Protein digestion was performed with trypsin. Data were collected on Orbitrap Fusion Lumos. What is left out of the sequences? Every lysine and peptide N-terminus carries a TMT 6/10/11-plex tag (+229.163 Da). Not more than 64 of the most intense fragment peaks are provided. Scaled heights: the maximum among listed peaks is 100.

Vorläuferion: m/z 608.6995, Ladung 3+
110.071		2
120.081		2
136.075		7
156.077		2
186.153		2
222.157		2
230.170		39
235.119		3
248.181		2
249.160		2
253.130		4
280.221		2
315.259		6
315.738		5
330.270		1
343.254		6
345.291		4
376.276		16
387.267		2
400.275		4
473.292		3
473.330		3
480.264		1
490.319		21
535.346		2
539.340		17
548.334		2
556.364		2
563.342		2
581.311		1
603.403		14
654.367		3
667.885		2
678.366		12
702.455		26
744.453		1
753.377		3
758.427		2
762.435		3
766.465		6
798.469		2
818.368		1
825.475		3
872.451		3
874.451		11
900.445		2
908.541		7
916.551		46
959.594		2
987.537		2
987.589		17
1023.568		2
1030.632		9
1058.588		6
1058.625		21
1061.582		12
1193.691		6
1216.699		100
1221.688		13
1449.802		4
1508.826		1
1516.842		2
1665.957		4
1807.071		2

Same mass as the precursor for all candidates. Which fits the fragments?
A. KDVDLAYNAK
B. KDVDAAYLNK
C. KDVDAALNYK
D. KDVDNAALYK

Select B (KDVDAAYLNK). How many b and y ions match? 5 for A, 12 for B, 9 for C and 6 for D.

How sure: confident
Peaks accounted for:
  136.08 Imm-Y
  230.17 cleaved tag
  376.28 y1
  473.29 y2-NH3
  490.32 y2
  603.40 y3
  667.89 b8²⁺
  702.46 b2
  766.47 y4
  908.54 y6
  916.55 b4
  959.59 a5
  987.59 b5
  1023.57 y7
  1030.63 a6
  1058.63 b6
  1193.69 a7
  1221.69 b7